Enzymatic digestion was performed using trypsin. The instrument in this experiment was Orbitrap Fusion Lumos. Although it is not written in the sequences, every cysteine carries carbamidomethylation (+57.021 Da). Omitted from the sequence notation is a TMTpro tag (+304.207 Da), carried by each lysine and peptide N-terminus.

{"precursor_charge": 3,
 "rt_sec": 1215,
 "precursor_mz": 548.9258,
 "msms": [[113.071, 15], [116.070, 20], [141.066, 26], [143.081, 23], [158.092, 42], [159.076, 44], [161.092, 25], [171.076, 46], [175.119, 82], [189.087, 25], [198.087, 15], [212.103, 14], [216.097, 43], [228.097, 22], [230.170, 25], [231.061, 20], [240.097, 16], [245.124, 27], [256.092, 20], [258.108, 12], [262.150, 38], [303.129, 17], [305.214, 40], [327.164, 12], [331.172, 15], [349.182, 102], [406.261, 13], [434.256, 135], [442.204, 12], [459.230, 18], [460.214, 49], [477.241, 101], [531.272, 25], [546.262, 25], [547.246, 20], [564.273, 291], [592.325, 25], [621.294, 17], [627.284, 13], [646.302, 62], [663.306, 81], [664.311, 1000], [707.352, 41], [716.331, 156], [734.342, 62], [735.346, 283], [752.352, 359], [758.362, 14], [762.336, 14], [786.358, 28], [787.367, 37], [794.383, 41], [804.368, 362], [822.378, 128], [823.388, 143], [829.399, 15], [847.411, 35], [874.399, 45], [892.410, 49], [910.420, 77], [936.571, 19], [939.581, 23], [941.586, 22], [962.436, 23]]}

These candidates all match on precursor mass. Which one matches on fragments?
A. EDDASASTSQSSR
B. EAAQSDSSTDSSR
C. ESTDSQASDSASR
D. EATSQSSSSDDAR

The answer is EDDASASTSQSSR, option A.

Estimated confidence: 99%
What each peak is:
* 175.12 = y1
* 262.15 = y2
* 349.18 = y3
* 477.24 = y4
* 564.27 = y5
* 752.35 = y7
* 823.39 = y8
* 910.42 = y9
* 434.26 = b1
* 664.31 = b3
* 735.35 = b4
* 822.38 = b5
* 158.09 = y1-NH3
* 245.12 = y2-NH3
* 331.17 = y3-H2O
* 459.23 = y4-H2O
* 460.21 = y4-NH3
* 546.26 = y5-H2O
* 547.25 = y5-NH3
* 734.34 = y7-H2O
* 892.41 = y9-H2O
* 531.27 = b2-H2O
* 646.30 = b3-H2O
* 804.37 = b5-H2O
* 962.44 = b7-H2O
* 406.26 = a1
* 707.35 = a4
* 794.38 = a5
* 141.07 = int AS-H2O
* 159.08 = int AS
* 161.09 = int ST-CO
* 171.08 = int ST-H2O
* 189.09 = int ST
* 198.09 = int SQ-H2O
* 216.10 = int SQ
* 231.06 = int DD
* 303.13 = int SQS
* 305.21 = cleaved tag